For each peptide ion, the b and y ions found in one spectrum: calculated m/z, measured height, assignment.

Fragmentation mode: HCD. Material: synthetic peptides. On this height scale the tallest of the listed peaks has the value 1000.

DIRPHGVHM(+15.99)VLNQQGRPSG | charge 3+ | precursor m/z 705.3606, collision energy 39
163.071 <60> <y2>,
229.118 <70> <b2>,
260.124 <440> <y3>,
301.156 <60> <y6++>,
310.169 <90> <b5++>,
338.680 <320> <b6++>,
385.219 <510> <b3>,
388.214 <100> <b7++>,
456.744 <970> <b8++>,
473.247 <260> <y5>,
482.272 <50> <b4>,
530.261 <360> <b9++>,
579.795 <80> <b10++>,
601.305 <230> <y6>,
619.331 <200> <b5>,
676.353 <390> <b6>,
729.364 <250> <y7>,
757.388 <60> <b13++>,
775.421 <1000> <b7>,
843.407 <760> <y8>,
912.480 <200> <b8>,
956.491 <550> <y9>,
1055.559 <320> <y10>

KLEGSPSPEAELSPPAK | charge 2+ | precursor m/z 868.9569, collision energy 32
147.113 <40> <y1>,
218.150 <20> <y2>,
242.186 <50> <b2>,
315.203 <160> <y3>,
371.229 <90> <b3>,
412.255 <1000> <y4>,
428.250 <20> <b4>,
498.753 <10> <b10++>,
499.287 <150> <y5>,
515.282 <170> <b5>,
519.777 <40> <y10++>,
563.275 <20> <b11++>,
611.819 <30> <y12++>,
612.372 <60> <y6>,
663.333 <10> <b13++>,
699.367 <60> <b7>,
711.859 <20> <b14++>,
741.414 <30> <y7>,
804.909 <10> <y16++>,
812.451 <50> <y8>,
925.463 <40> <b9>,
996.500 <30> <b10>,
1038.547 <140> <y10>,
1125.579 <100> <y11>,
1222.631 <310> <y12>,
1238.626 <50> <b12>,
1309.663 <40> <y13>,
1325.658 <210> <b13>,
1366.685 <100> <y14>,
1495.728 <80> <y15>,
1608.812 <30> <y16>

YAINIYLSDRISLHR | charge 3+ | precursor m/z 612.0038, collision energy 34
175.119 <350> <y1>,
235.108 <410> <b2>,
312.178 <20> <y2>,
348.192 <20> <b3>,
391.243 <220> <y6++>,
462.235 <20> <b4>,
492.273 <90> <y8++>,
512.294 <50> <y4>,
548.815 <180> <y9++>,
625.378 <30> <y5>,
630.346 <620> <y10++>,
686.888 <390> <y11++>,
743.910 <1000> <y12++>,
781.479 <30> <y6>,
800.452 <830> <y13++>,
835.970 <470> <y14++>

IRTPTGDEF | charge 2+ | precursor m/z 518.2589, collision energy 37
166.086 <570> <y1>,
270.192 <110> <b2>,
371.240 <100> <b3>,
569.341 <110> <b5>,
626.362 <120> <b6>,
665.278 <10> <y6>,
741.389 <1000> <b7>,
870.432 <250> <b8>,
922.427 <20> <y8>

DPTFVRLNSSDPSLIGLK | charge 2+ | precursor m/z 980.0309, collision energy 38
147.113 <600> <y1>,
213.087 <80> <b2>,
260.197 <260> <y2>,
314.135 <130> <b3>,
317.218 <800> <y3>,
430.302 <380> <y4>,
461.203 <50> <b4>,
543.386 <80> <y5>,
559.285 <100> <b10++>,
560.271 <60> <b5>,
616.799 <80> <b11++>,
630.419 <40> <y6>,
665.325 <20> <b12++>,
708.841 <30> <b13++>,
716.373 <40> <b6>,
727.471 <460> <y7>,
829.457 <60> <b7>,
922.517 <120> <y17++>,
943.500 <40> <b8>,
1030.532 <30> <b9>,
1117.564 <1000> <b10>,
1232.591 <650> <b11>,
1416.675 <110> <b13>,
1529.759 <50> <b14>

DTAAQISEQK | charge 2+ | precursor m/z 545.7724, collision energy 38
147.113 <161> <y1>,
217.082 <548> <b2>,
275.171 <419> <y2>,
288.119 <355> <b3>,
359.156 <194> <b4>,
404.214 <145> <y3>,
487.215 <48> <b5>,
491.246 <1000> <y4>,
600.299 <32> <b6>,
604.330 <613> <y5>,
732.389 <258> <y6>,
803.426 <468> <y7>,
874.463 <306> <y8>

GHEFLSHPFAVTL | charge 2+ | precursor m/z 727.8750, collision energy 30
132.102 <70> <y1>,
195.088 <740> <b2>,
233.150 <390> <y2>,
324.130 <380> <b3>,
332.218 <20> <y3>,
403.255 <10> <y4>,
404.690 <130> <b7++>,
453.217 <40> <b8++>,
471.199 <130> <b4>,
526.751 <390> <b9++>,
562.270 <1000> <b10++>,
584.283 <90> <b5>,
611.804 <310> <b11++>,
647.376 <150> <y6>,
662.328 <130> <b12++>,
671.315 <100> <b6>,
699.364 <20> <y12++>,
784.435 <30> <y7>,
808.374 <240> <b7>,
871.467 <60> <y8>,
1052.495 <70> <b9>,
1123.532 <110> <b10>,
1131.620 <100> <y10>,
1222.600 <140> <b11>,
1260.662 <120> <y11>

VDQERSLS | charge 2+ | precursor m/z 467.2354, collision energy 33
106.050 <120> <y1>,
215.103 <150> <b2>,
343.161 <50> <b3>,
462.267 <140> <y4>,
591.310 <270> <y5>,
628.305 <60> <b5>,
715.337 <140> <b6>,
719.368 <790> <y6>,
834.395 <1000> <y7>

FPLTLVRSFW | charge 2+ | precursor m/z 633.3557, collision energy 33
205.097 <110> <y1>,
245.128 <340> <b2>,
358.213 <80> <b3>,
457.777 <40> <b8++>,
459.260 <40> <b4>,
559.821 <370> <y9++>,
595.299 <110> <y4>,
671.413 <30> <b6>,
694.367 <290> <y5>,
807.451 <340> <y6>,
908.499 <1000> <y7>,
914.546 <50> <b8>,
1021.583 <690> <y8>,
1061.614 <40> <b9>,
1118.636 <180> <y9>

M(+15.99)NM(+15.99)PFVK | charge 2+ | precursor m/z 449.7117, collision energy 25
147.113 <710> <y1>,
246.181 <230> <y2>,
262.086 <290> <b2>,
319.173 <40> <y5++>,
376.194 <110> <y6++>,
393.250 <80> <y3>,
409.121 <430> <b3>,
490.302 <1000> <y4>,
637.338 <380> <y5>,
653.242 <130> <b5>,
751.381 <250> <y6>,
752.311 <120> <b6>

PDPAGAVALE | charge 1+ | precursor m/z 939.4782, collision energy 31
213.087 <250> <b2>,
310.140 <110> <b3>,
381.177 <220> <b4>,
438.198 <160> <b5>,
509.235 <1000> <b6>,
608.304 <610> <b7>,
679.341 <610> <b8>,
727.398 <290> <y8>,
792.425 <220> <b9>

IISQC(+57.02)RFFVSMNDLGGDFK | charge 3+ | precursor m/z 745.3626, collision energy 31
147.113 <70> <y1>,
227.175 <280> <b2>,
294.181 <340> <y2>,
314.207 <30> <b3>,
409.208 <40> <y3>,
453.237 <30> <b7++>,
466.230 <50> <y4>,
523.251 <240> <y5>,
526.771 <30> <b8++>,
576.305 <10> <b9++>,
619.821 <10> <b10++>,
636.335 <230> <y6>,
751.362 <110> <y7>,
758.398 <30> <b6>,
816.896 <20> <y14++>,
865.405 <240> <y8>,
896.911 <70> <y15++>,
905.466 <50> <b7>,
960.940 <60> <y16++>,
996.445 <200> <y9>,
1004.456 <1000> <y17++>,
1052.535 <110> <b8>,
1060.998 <150> <y18++>,
1083.478 <290> <y10>,
1151.603 <60> <b9>,
1182.546 <70> <y11>,
1238.635 <30> <b10>